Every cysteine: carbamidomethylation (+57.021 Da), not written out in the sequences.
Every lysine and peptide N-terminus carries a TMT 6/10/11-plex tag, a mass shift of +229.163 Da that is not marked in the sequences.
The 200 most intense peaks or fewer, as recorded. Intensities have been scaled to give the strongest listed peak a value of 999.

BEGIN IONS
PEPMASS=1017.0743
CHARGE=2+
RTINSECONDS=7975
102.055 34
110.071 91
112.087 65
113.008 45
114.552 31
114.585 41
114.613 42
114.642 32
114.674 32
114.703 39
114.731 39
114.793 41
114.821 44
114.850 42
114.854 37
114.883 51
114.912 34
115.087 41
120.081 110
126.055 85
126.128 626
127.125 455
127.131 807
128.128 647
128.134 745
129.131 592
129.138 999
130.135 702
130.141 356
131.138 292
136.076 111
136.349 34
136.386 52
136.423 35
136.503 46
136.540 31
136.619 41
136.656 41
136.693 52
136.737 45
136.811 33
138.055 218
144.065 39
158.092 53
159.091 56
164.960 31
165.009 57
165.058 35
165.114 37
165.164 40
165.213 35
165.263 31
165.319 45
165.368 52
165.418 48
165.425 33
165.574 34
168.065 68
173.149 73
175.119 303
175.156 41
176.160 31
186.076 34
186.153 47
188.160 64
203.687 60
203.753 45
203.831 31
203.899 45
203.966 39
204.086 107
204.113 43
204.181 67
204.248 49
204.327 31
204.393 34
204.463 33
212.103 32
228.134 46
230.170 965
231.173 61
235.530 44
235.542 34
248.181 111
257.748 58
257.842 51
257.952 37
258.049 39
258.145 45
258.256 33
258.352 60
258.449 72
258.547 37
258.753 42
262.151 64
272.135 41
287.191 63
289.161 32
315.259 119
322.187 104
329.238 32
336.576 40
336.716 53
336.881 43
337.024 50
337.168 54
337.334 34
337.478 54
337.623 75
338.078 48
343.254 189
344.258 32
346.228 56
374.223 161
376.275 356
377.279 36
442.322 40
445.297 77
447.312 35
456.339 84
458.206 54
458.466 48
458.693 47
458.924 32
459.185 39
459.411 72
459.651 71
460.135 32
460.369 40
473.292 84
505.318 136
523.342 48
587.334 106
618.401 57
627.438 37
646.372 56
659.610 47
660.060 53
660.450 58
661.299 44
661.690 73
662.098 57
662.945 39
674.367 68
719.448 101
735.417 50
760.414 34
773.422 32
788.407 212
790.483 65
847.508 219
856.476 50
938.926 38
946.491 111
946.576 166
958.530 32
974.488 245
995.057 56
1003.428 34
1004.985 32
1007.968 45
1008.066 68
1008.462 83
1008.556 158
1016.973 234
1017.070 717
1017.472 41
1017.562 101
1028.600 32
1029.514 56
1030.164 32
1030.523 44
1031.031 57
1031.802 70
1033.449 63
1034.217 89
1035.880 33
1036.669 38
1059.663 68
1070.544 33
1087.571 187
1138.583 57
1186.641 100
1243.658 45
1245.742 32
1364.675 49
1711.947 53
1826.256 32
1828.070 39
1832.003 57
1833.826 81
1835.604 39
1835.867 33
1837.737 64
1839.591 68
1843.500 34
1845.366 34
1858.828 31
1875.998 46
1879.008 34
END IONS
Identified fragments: [(102.055, "imm. E"), (126.128, "reporter"), (127.125, "reporter"), (127.131, "reporter"), (128.128, "reporter"), (128.134, "reporter"), (129.131, "reporter"), (129.138, "reporter"), (130.135, "reporter"), (130.141, "reporter"), (131.138, "reporter"), (159.091, "imm. W"), (228.134, "int. VGA"), (230.170, "tag ion"), (231.173, "tag ion isotope"), (287.191, "b1"), (346.228, "a2"), (374.223, "b2"), (376.275, "y1"), (377.279, "y1 isotope"), (445.297, "a3"), (473.292, "b3"), (505.318, "y2"), (587.334, "b4"), (618.401, "y3"), (646.372, "a5"), (674.367, "b5"), (719.448, "y4"), (760.414, "a6"), (788.407, "b6"), (790.483, "y5"), (847.508, "y6"), (946.491, "a7"), (946.576, "y7"), (974.488, "b7"), (1008.066, "prec-18^2"), (1008.556, "prec-17^2"), (1017.070, "prec^2"), (1059.663, "y8"), (1070.544, "b8-17"), (1087.571, "b8"), (1186.641, "b9"), (1243.658, "b10"), (1245.742, "y9")]
First choice: GSVNSNWIVGATLEK
Conf.: confident
Elemental formula: C85[13C]8H151N21[15N]2O27
Theoretical neutral mass: 2032.1359 Da
Precursor mass error: -0.9 ppm
Bonds covered: 14 of 14
Protein match: Mitochondrial import receptor subunit TOM40 homolog (Tomm40, Q9QYA2)
Residues: 316-330
Stretches of unproven order: none

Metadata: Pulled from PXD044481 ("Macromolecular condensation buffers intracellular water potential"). The biological source of the sample is Mus musculus. Recorded for this sample: material: primary lung fibroblasts; tmt channels: control, hypoosmotic, hyperosmotic, low temperature, high temperature (duplicates) mixed in one run. Digestion was done with trypsin. Precursors were fragmented using HCD; instrument: Q Exactive.